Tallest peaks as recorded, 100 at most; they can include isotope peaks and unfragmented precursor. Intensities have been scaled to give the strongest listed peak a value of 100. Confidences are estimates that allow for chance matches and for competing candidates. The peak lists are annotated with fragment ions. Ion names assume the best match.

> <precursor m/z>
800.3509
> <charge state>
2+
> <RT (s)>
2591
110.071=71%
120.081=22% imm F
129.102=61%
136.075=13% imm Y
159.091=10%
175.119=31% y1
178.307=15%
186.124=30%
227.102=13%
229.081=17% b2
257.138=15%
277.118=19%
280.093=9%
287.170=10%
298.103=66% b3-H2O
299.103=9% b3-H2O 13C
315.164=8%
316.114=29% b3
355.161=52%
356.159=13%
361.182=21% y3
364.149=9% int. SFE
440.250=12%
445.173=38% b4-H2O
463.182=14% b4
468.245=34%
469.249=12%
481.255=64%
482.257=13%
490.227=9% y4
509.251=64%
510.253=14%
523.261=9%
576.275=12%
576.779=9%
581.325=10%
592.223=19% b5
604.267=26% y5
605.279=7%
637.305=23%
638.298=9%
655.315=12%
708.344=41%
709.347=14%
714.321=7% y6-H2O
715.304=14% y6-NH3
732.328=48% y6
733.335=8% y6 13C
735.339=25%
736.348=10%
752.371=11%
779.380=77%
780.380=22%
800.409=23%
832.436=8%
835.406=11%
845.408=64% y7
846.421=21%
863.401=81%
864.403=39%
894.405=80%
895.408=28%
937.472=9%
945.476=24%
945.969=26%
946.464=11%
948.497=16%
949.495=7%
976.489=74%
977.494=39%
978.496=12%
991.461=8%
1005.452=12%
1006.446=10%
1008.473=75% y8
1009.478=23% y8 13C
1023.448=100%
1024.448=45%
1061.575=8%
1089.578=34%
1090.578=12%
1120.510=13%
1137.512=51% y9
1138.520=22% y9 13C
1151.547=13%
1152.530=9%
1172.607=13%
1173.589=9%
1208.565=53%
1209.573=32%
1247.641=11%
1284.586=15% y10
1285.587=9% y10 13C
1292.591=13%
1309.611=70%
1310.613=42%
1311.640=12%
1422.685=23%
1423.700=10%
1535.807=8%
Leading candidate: [Formyl]-EASFEYLQNEGER (confidence 90%)
Formula: C68H98N18O27; Calculated monoisotopic mass: 1598.6849 Da; Mass error: +1.5 ppm; Intensity explained: 26%; Bonds covered: 10 of 12; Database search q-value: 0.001; Residues the ladder does not order: E1-A2, G11-E12

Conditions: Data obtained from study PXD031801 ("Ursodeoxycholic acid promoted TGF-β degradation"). Sampled organism(s): Mus musculus. Sample conditions: strain: HEK293T; material: immunoprecipitate from cells. The proteins were cleaved with trypsin. Precursors were fragmented using HCD; instrument: Orbitrap Fusion Lumos.